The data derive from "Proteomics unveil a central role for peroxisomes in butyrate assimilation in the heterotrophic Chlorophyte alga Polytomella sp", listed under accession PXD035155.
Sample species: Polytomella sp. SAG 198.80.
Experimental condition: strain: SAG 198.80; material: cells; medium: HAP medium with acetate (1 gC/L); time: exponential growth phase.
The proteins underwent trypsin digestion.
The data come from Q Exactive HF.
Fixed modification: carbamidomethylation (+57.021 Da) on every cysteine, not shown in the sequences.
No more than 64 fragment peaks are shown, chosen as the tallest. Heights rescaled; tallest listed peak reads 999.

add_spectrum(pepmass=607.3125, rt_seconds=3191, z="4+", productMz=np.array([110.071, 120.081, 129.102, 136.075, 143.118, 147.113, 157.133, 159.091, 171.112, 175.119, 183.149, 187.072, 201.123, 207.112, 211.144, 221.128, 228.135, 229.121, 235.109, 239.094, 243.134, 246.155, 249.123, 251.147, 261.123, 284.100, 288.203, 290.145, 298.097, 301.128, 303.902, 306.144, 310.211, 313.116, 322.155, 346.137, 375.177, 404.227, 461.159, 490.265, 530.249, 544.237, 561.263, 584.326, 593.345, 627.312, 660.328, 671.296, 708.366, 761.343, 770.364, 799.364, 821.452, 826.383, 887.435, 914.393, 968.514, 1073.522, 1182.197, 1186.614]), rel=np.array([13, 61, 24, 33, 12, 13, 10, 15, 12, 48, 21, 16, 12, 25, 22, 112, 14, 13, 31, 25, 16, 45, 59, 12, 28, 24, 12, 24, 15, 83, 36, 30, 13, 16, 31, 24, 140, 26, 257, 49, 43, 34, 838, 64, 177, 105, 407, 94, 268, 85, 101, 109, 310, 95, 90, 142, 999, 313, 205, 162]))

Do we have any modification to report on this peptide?
Nope.

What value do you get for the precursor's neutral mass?
A neutral mass of 2425.221 Da follows from (m/z − 1.00728) × 4.

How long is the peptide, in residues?
It contains 20 residues.

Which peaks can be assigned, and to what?
| m/z | ion |
|---|---|
| 175.12 | y_1 +R |
| 246.16 | y_2 +A |
| 561.26 | y_5 +GEE |
| 660.33 | y_6 +V |
| 1073.52 | y_9 +WNL |
| 1186.61 | y_10 +L |
| 301.13 | b_2 +YH |
| 461.16 | b_3 +C |
| 671.30 | b_5 +PI |
| 770.36 | b_6 +V |
| 544.24 | y_5-NH3 |
| 322.16 | y_6-NH3(2+) |
| 183.15 | PI-CO internal |
| 187.07 | GE internal |
| 211.14 | PI internal |
| 228.14 | NL internal |
| 298.10 | HC internal |
| 310.21 | PIV internal |
| 110.07 | imm. H |
| 136.08 | imm. Y |
| 159.09 | imm. W |

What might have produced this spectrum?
{"YHCPIVNLDKLWNLVGEEAR": "confident"}

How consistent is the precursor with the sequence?
The m/z should be 607.3126 in theory, so the error is -0.1 ppm.